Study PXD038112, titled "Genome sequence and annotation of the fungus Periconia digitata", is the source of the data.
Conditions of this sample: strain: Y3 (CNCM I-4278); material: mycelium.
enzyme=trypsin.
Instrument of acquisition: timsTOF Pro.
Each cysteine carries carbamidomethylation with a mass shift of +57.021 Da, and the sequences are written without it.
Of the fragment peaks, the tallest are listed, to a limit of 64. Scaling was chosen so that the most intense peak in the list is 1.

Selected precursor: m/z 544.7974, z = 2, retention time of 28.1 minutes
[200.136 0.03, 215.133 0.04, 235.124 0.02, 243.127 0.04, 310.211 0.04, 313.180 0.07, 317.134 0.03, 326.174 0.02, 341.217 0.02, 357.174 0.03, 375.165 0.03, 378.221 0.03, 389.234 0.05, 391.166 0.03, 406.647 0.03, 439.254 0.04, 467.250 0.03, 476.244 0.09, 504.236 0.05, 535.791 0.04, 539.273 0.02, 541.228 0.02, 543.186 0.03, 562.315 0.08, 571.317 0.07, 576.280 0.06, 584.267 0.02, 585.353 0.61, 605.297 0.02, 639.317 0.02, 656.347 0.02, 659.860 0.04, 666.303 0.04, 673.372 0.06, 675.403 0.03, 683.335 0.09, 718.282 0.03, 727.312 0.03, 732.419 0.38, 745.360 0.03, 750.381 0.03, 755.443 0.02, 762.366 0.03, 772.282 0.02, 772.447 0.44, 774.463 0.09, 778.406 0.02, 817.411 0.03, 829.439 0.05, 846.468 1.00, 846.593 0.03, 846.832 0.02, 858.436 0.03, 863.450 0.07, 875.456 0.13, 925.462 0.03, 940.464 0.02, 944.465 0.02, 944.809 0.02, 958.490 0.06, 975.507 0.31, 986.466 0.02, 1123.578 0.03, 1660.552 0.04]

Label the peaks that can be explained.
389.234 (y3 +LEK), 585.353 (y5 +PV), 732.419 (y6 +F), 846.468 (y7 +N), 975.507 (y8 +E), 243.127 (b2 +LE), 357.174 (b3 +N), 504.236 (b4 +F), 829.439 (y7-NH3), 958.490 (y8-NH3), 584.267 (b5-NH3), 683.335 (b6-NH3), 925.462 (b8-NH3), 215.133 (a2), 476.244 (a4), 535.791 (precursor-H2O^2), 310.211 (internal PVL)

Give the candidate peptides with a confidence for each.
LENFPVLEK
Confidence in the match: confident, 99%

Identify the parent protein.
MHD domain-containing protein (PDIGIT_LOCUS7633, A0A9W4UGH3), residues 175 to 183.

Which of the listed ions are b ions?
b2, b3 and b4.